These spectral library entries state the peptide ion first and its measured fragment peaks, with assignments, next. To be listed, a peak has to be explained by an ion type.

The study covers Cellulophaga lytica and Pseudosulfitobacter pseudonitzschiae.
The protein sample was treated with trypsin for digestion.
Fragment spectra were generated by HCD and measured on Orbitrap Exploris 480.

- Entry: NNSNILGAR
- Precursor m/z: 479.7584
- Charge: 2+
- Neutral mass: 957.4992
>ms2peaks
175.120: 207 (y1)
212.068: 244 (b2-NH3)
229.093: 302 (b2)
299.100: 74 (b3-NH3)
303.178: 686 (y3)
315.169: 73 (int SNI)
316.126: 73 (b3)
399.237: 67 (y4-NH3)
413.146: 128 (b4-NH3)
416.262: 814 (y4)
529.346: 352 (y5)
543.253: 78 (b5)
643.393: 641 (y6)
712.415: 72 (y7-H2O)
730.425: 999 (y7)
827.444: 100 (y8-NH3)
844.472: 94 (y8)
Reliability: high, 99%

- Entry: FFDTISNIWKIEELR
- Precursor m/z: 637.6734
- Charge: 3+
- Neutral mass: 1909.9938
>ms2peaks
120.081: 999 (imm. F)
175.119: 58 (y1)
189.089: 34 (int DT-CO)
217.082: 36 (int DT)
267.149: 539 (a2)
288.203: 131 (y2)
295.145: 107 (b2)
364.150: 34 (int FDT)
410.170: 49 (b3)
546.287: 101 (y4)
644.353: 214 (y10++)
659.368: 134 (y5)
700.896: 70 (y11++)
751.426: 199 (y12++)
787.464: 165 (y6)
799.928: 72 (y13-H2O++)
808.938: 501 (y13++)
882.474: 149 (y14++)
973.550: 261 (y7)
1086.645: 56 (y8)
1200.681: 61 (y9)
1287.690: 128 (y10)
Reliability: high, 99%

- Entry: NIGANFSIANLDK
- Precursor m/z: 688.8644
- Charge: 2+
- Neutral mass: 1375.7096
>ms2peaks
120.081: 34 (imm. F)
129.102: 58 (y1-H2O)
147.113: 34 (y1)
157.134: 45 (int IA-CO)
185.128: 35 (int IA)
186.088: 21 (int AN)
200.139: 999 (a2)
211.108: 28 (b2-NH3)
228.134: 348 (b2)
243.109: 26 (int GAN)
262.143: 60 (y2)
268.128: 22 (b3-NH3)
285.156: 115 (b3)
356.194: 37 (b4)
375.223: 47 (y3)
414.196: 20 (int ANLD)
453.210: 29 (b5-NH3)
472.241: 18 (y4-NH3)
489.267: 112 (y4)
543.274: 29 (y5-NH3)
560.305: 213 (y5)
600.277: 25 (b6-NH3)
673.389: 109 (y6)
760.421: 292 (y7)
871.427: 24 (b9-NH3)
888.461: 36 (b9)
907.489: 156 (y8)
1004.513: 31 (y9-NH3)
1021.532: 197 (y9)
1092.569: 105 (y10)
1131.581: 21 (y11-H2O)
1132.567: 68 (y11-NH3)
1149.591: 805 (y11)
Reliability: high, 99%

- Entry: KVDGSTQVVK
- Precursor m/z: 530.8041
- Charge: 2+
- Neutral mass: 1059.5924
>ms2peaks
101.108: 63 (a1)
129.102: 999 (y1-H2O)
130.086: 114 (y1-NH3)
147.113: 239 (y1)
200.140: 43 (int QV-CO)
200.177: 30 (a2)
210.162: 49 (b2-H2O)
211.145: 33 (b2-NH3)
228.134: 39 (int QV)
228.172: 109 (b2)
246.182: 169 (y2)
343.198: 66 (b3)
345.252: 45 (y3)
349.679: 57 (b7-H2O++)
350.165: 80 (b7-NH3++)
358.684: 42 (b7++)
399.212: 30 (b8-H2O++)
522.290: 351 (prec-NH3++)
574.360: 38 (y5)
661.388: 34 (y6)
716.360: 221 (b7)
718.408: 223 (y7)
787.437: 62 (a8)
815.427: 361 (b8)
833.437: 965 (y8)
914.493: 149 (b9)
932.506: 537 (y9)
Reliability: high, 99%

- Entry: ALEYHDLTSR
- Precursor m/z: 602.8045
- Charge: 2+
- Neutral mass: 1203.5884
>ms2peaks
102.055: 145 (imm. E)
110.071: 209 (imm. H)
136.076: 670 (imm. Y)
157.134: 705 (a2)
175.119: 145 (y1)
185.128: 626 (b2)
197.129: 67 (int LT-H2O)
215.139: 214 (int LT)
225.125: 63 (int LE-H2O)
243.134: 137 (int LE)
262.152: 59 (y2)
301.129: 70 (int YH)
314.171: 305 (b3)
364.688: 631 (y6++)
446.220: 454 (y7++)
476.283: 356 (y4)
501.736: 440 (y8-H2O++)
510.742: 360 (y8++)
567.283: 318 (y9++)
591.309: 752 (y5)
711.343: 70 (y6-NH3)
728.369: 999 (y6)
891.432: 684 (y7)
1002.470: 87 (y8-H2O)
1020.476: 665 (y8)
Reliability: high, 99%